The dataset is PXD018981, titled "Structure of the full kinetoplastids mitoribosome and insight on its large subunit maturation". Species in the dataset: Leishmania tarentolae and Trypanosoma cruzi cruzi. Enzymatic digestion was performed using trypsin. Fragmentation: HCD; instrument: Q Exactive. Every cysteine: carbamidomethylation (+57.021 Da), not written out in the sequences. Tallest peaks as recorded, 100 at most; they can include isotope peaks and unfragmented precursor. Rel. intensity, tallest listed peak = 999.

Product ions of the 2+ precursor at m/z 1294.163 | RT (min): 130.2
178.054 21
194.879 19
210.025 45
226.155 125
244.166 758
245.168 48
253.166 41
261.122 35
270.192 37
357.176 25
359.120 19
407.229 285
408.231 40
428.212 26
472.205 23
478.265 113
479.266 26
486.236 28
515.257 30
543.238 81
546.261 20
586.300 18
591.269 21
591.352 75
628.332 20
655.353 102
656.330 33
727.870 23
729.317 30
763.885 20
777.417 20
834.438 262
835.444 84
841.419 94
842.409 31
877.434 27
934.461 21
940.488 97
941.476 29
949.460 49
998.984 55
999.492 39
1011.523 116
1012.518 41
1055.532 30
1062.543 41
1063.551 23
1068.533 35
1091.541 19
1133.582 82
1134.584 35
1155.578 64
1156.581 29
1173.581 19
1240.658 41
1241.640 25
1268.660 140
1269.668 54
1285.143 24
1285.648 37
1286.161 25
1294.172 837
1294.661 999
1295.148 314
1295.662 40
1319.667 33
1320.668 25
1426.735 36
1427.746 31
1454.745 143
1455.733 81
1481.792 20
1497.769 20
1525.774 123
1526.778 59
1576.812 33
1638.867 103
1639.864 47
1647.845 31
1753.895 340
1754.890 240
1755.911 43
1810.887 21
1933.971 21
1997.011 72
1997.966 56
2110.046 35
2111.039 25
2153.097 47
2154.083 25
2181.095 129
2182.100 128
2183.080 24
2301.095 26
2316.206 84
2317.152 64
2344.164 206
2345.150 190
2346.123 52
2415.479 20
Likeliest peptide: IRQQEGEVAGSLWALDGGELAYPK
Estimated probability: 99%
Formula: C115H179N31O37
Backbone bonds with an ion: 18 of 23
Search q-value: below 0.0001
Protein: Pentacotripeptide-repeat region of PRORP domain-containing protein (LtaPh_2017200, A0A640KET7)
Stretches of unproven order: I1-R2, Q3-E5, G6-E7, P23-K24
Peak identities: [(226.155, "y2-H2O"), (244.166, "y2"), (245.168, "y2 M+1"), (253.166, "b2-NH3"), (261.122, "int(YP)"), (270.192, "b2"), (357.176, "int(GEVA)"), (359.120, "int(DGGE)"), (407.229, "y3"), (408.231, "y3 M+1"), (478.265, "y4"), (479.266, "y4 M+1"), (486.236, "int(WALD)"), (591.352, "y5"), (655.353, "b5"), (727.870, "b13++"), (777.417, "y7"), (834.438, "y8"), (835.444, "y8 M+1"), (841.419, "b7"), (877.434, "b16++"), (934.461, "b18++"), (940.488, "b8"), (949.460, "y9"), (998.984, "b19++"), (999.492, "b19++ M+1"), (1011.523, "b9"), (1012.518, "b9 M+1"), (1055.532, "b20++"), (1062.543, "y10"), (1063.551, "y10 M+1"), (1068.533, "b10"), (1133.582, "y11"), (1134.584, "y11 M+1"), (1155.578, "b11"), (1156.581, "b11 M+1"), (1240.658, "a12"), (1268.660, "b12"), (1269.668, "b12 M+1"), (1285.143, "parent-H2O++"), (1285.648, "parent-H2O++ M+1"), (1286.161, "parent-H2O++ M+2"), (1319.667, "y12"), (1320.668, "y12 M+1"), (1454.745, "b13"), (1525.774, "b14"), (1526.778, "b14 M+1"), (1576.812, "y15"), (1638.867, "b15"), (1639.864, "b15 M+1"), (1647.845, "y16"), (1753.895, "b16"), (1754.890, "b16 M+1"), (1810.887, "b17"), (2110.046, "b20"), (2111.039, "b20 M+1"), (2153.097, "a21"), (2154.083, "a21 M+1"), (2181.095, "b21"), (2182.100, "b21 M+1"), (2301.095, "y22-NH3"), (2344.164, "b22"), (2345.150, "b22 M+1")]